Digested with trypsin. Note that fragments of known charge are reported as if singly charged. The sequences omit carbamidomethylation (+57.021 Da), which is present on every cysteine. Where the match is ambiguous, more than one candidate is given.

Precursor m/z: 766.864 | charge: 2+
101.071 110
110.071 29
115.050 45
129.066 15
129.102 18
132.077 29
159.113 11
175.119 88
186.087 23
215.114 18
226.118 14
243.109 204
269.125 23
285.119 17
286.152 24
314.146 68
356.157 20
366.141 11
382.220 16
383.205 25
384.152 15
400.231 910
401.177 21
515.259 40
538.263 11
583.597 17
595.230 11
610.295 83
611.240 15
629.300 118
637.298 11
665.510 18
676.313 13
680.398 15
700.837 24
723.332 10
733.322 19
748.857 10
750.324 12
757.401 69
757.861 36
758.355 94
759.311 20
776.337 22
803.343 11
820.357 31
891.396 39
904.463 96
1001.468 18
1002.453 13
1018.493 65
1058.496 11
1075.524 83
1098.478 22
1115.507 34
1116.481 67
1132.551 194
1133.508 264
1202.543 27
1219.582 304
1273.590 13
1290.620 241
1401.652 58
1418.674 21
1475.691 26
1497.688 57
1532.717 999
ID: GGQASGGNFKNDPQR, probability 99%
Modified residues: none
Identified fragments:
175.119  y1
400.231  y3
515.259  y4
629.300  y5
757.401  y6
904.463  y7
1075.524  y9
538.263  y9 2+
1132.551  y10
1219.582  y11
610.295  y11 2+
1290.620  y12
1418.674  y13
1475.691  y14
115.050  b2
243.109  b3
314.146  b4
401.177  b5
776.337  b9
1133.508  b12
286.152  y2-NH3
382.220  y3-H2O
383.205  y3-NH3
1058.496  y9-NH3
1202.543  y11-NH3
1273.590  y12-NH3
637.298  y12-NH3 2+
1401.652  y13-NH3
700.837  y13-H2O 2+
384.152  b5-NH3
759.311  b9-NH3
1116.481  b12-NH3
215.114  a3
757.861  p-H2O 2+
758.355  p-NH3 2+
1532.717  p
186.087  internal GQ
226.118  internal PQ
101.071  Q immonium